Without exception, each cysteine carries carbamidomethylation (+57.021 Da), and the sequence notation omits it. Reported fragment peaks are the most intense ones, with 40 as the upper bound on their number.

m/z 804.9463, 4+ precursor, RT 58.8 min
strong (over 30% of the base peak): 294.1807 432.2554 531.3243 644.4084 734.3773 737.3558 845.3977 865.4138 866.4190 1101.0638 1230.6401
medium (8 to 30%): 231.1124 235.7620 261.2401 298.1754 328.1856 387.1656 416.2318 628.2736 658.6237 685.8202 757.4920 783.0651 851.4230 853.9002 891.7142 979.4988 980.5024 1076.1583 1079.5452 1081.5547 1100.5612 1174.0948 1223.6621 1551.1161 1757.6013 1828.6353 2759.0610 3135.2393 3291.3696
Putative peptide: VVELMAKPNTLFLPHHADADFLLLVLSGR, probability 90%
Formula: C149H238N38O39S | Calculated monoisotopic mass: 3215.7529 Da | Precursor error: +1.0 ppm | Explained intensity: 34% | Bond coverage: 8 of 28 | From protein: Cupin type-1 domain-containing protein (GLYMA_10G246500, A0A0R0HYM3) | Species: Glycine max | Observed mass: 3215.756 Da
Fragment ions: 328.1856 b3 | 432.2554 y4 | 531.3243 y5 | 644.4084 y6 | 757.4920 y7 | 783.0651 b21³⁺ | 1100.5612 b20²⁺ | 1101.0638 b20²⁺ iso1 | 1174.0948 b21²⁺ | 1223.6621 y22²⁺ | 1230.6401 b22²⁺

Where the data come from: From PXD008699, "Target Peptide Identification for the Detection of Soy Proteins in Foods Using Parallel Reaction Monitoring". Sample organism: Glycine max. The enzyme used for digestion was trypsin. The peptide ions were fragmented by HCD; the mass spectrometer was Q Exactive.